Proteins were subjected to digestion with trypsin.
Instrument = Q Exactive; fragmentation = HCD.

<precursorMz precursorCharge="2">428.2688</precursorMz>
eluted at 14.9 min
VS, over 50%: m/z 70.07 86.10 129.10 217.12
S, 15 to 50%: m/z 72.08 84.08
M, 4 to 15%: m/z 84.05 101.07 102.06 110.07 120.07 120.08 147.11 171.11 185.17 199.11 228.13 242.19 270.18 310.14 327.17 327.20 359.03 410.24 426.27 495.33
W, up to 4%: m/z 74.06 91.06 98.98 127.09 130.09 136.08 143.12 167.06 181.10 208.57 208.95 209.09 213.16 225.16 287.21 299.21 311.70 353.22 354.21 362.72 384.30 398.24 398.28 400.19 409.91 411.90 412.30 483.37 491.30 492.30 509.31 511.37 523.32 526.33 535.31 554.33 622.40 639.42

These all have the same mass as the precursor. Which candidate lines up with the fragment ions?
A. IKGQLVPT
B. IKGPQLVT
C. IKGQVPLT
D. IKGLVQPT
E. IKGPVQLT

The answer is D. Ion types: b and y; matched: 5 for A, 3 for B, 4 for C, 7 for D and 4 for E.

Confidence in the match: almost certain, 98%
Peak annotations: 217.12 (y2), 70.07 (imm. P), 86.10 (imm. L/I), 84.08 (imm. K-NH3), 72.08 (imm. V), 185.17 (LV-CO internal), 199.11 (y2-H2O), 84.05 (imm. Q-NH3), 228.13 (VQ internal), 242.19 (b2), 270.18 (GLV internal), 101.07 (imm. Q), 327.17 (y3-H2O), 120.07 (y1), 171.11 (GL internal), 102.06 (y1-H2O), 225.16 (b2-NH3), 639.42 (b6), 299.21 (b3), 511.37 (b5), 362.72 (y7-H2O++), 398.24 (GLVQ internal), 213.16 (LV internal), 74.06 (imm. T), 384.30 (a4), 398.28 (KGLV internal), 412.30 (b4), 143.12 (GL-CO internal), 483.37 (a5), 622.40 (b6-NH3), 311.70 (b6-NH3++)